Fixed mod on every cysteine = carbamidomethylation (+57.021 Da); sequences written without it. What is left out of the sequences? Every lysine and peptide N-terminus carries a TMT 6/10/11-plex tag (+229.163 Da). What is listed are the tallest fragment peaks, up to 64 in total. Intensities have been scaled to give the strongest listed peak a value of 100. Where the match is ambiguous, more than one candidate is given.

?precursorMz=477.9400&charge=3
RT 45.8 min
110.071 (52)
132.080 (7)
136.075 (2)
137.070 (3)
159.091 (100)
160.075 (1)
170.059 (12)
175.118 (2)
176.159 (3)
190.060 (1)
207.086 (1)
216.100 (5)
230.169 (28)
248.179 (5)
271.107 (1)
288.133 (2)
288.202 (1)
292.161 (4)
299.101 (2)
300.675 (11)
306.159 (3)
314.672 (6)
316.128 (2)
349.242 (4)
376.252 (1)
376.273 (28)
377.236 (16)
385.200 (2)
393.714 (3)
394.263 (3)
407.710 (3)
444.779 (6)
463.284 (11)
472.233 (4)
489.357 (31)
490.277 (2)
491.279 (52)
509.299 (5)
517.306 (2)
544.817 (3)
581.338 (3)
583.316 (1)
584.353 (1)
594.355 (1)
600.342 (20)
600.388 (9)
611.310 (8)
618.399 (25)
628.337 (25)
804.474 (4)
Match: FNHWELK
Estimated confidence: 99%
Runners-up: n/a
Elemental formula: C63[13C]8H104N14[15N]2O15
Share of listed intensity explained: 82%
Source protein: Bifunctional glutamate/proline--tRNA ligase (Eprs1, Q8CGC7)
Precursor neutral mass: 1430.798 Da
Interpreted peaks: {"376.273": "y1", "489.357": "y2", "618.399": "y3", "804.474": "y4", "377.236": "b1", "491.279": "b2", "628.337": "b3", "314.672": "b3^2", "407.710": "b4^2", "472.233": "b5^2", "600.388": "y3-H2O", "611.310": "b3-NH3", "306.159": "b3-NH3^2", "349.242": "a1", "463.284": "a2", "600.342": "a3", "288.133": "WE-CO internal", "316.128": "WE internal", "110.071": "Imm-H", "159.091": "Imm-W", "230.169": "intact tag"}

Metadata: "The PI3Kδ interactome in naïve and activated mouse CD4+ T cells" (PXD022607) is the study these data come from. Taxon: Mus musculus. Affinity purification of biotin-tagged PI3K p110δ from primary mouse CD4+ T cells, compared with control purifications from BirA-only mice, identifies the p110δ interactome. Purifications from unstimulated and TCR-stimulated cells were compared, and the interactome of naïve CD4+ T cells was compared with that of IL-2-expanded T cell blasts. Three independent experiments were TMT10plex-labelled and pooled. Streptavidin pull-down of p110δ-AviTag or control from lysates; in-gel trypsin digestion; TMT10plex labelling; high-pH reversed-phase fractionation; nLC-MS/MS on Q Exactive Plus with HCD. Experimental condition: material: CD4+ T cell blasts; extract: streptavidin affinity purification; mixed: p110δ-AviTag vs control pull-down, unstimulated vs TCR-stimulated. Protein cleavage by trypsin. Mass spectrometer: Q Exactive Plus. Fragmentation method: HCD.